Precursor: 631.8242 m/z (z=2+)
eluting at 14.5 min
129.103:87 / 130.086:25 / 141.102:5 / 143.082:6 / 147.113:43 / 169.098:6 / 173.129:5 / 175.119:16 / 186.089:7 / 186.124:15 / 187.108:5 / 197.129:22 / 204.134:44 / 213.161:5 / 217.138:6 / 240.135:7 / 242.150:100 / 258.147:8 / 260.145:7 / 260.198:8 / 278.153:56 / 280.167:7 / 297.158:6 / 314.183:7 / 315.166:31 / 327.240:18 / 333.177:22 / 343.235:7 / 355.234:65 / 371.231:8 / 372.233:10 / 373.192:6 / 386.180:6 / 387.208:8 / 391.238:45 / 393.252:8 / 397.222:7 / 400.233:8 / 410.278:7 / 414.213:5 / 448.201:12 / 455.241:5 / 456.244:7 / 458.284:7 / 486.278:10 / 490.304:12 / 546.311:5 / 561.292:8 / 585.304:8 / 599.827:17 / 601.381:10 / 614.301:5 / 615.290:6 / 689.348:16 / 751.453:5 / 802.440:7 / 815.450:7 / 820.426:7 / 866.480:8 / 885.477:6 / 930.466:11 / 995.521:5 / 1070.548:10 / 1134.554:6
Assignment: KGQM[Oxidation]IGAIDEGK
How sure: very high, 99%
Monoisotopic mass: 1261.6336 Da
Precursor error: +0.2 ppm
Share of listed intensity explained: 60%
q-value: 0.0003
Precursor neutral mass: 1261.634 Da
Order not fixed by the main ion series: G6-A7
Annotation: y1 +K = 147.113, y2 +G = 204.134, y3 +E = 333.177, y4 +D = 448.201, y5 +I = 561.292, y7 +GA = 689.348, y8 +I = 802.440, y11 +GQM[Oxidation] = 1134.554, b2 +KG = 186.124, b3 +Q = 314.183, b8 = 815.450, b9 +D = 930.466, y1-H2O = 129.103, y1-NH3 = 130.086, y2-NH3 = 187.108, y3-H2O = 315.166, y6-NH3 = 615.290, y11-CH4SO = 1070.548, b2-NH3 = 169.098, b3-NH3 = 297.158, b4-CH4SO = 397.222, b6-NH3 = 614.301, b9-CH4SO = 866.480, b10-CH4SO = 995.521, precursor-CH4SO++ = 599.827, int IGA = 242.150, int IGAI = 355.234

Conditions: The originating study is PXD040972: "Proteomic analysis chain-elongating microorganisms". enzyme=trypsin. MS2 spectra: HCD, acquired on Q Exactive.